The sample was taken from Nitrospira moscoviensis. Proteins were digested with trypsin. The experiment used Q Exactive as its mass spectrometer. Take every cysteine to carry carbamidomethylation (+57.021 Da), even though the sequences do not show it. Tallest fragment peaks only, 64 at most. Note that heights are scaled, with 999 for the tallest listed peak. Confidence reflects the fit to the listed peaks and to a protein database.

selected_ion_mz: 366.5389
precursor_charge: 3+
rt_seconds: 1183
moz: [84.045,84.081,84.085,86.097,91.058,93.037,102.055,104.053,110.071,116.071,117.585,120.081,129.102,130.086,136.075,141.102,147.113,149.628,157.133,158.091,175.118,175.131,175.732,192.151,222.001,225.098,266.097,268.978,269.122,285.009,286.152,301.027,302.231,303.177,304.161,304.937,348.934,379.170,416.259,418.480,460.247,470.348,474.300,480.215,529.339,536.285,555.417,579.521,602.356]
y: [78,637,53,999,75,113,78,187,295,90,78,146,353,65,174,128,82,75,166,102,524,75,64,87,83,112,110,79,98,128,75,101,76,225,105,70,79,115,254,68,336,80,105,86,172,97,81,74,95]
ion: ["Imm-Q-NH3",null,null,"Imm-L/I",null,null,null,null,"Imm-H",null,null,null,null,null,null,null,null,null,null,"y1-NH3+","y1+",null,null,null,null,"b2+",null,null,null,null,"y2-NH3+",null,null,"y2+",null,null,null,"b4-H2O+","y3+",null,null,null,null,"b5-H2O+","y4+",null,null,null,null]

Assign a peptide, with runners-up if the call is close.
HSATTALLQR
Reliability: 99%
Alternatives: nothing close

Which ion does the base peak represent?
Assignment for m/z 86.097: Imm-L/I, i.e. the immonium ion of leucine or isoleucine.

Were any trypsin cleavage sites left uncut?
None were missed.

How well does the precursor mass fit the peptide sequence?
The calculated m/z comes out at 366.5402, for an error of -3.7 ppm.

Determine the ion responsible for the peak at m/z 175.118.
m/z 175.118: y1+, the last residue (R), charge 1+.